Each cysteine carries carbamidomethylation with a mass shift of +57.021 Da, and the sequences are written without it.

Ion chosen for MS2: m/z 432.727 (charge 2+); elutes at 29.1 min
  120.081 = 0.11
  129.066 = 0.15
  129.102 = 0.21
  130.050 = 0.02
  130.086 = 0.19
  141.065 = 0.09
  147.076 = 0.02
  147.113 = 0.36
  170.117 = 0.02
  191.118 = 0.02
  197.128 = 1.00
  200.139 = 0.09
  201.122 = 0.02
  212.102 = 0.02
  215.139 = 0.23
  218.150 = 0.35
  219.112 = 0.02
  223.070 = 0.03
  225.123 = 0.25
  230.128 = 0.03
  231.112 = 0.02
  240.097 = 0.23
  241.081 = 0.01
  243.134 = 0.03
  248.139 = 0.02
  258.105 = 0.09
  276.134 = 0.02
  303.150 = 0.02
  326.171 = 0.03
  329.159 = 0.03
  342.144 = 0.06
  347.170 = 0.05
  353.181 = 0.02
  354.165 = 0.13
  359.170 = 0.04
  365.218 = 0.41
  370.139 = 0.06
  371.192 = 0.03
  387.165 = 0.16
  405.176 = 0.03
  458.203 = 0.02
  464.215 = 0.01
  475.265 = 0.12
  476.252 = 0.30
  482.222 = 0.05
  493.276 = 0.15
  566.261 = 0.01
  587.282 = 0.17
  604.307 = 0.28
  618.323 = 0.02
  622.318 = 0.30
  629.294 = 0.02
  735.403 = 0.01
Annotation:
- 147.113: y(1) +K
- 218.150: y(2) +A
- 365.218: y(3) +F
- 493.276: y(4) +Q
- 622.318: y(5) +E
- 735.403: y(6) +L
- 243.134: b(2) +EL
- 129.102: y(1)-H2O
- 130.086: y(1)-NH3
- 200.139: y(2)-H2O
- 201.122: y(2)-NH3
- 475.265: y(4)-H2O
- 476.252: y(4)-NH3
- 604.307: y(5)-H2O
- 303.150: y(5)-NH3++
- 225.123: b(2)-H2O
- 354.165: b(3)-H2O
- 482.222: b(4)-H2O
- 629.294: b(5)-H2O
- 215.139: a(2)
- 191.118: int. FA-CO
- 219.112: int. FA
- 248.139: int. QF-CO
- 276.134: int. QF
- 347.170: int. QFA
- 353.181: int. LEQ-H2O
- 371.192: int. LEQ
- 387.165: int. EQF-H2O
- 405.176: int. EQF
- 120.081: imm(F)
Likeliest peptide: ELEQFAK (0.99)
Modifications: none | Elemental formula: C39H61N9O13 | Calculated mass: 863.4389 Da | Measured neutral mass: 863.439 Da | Order taken from the database: none

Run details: In terms of species, the sample is from Homo sapiens. Protease for the digest: trypsin. Fragmentation method: HCD.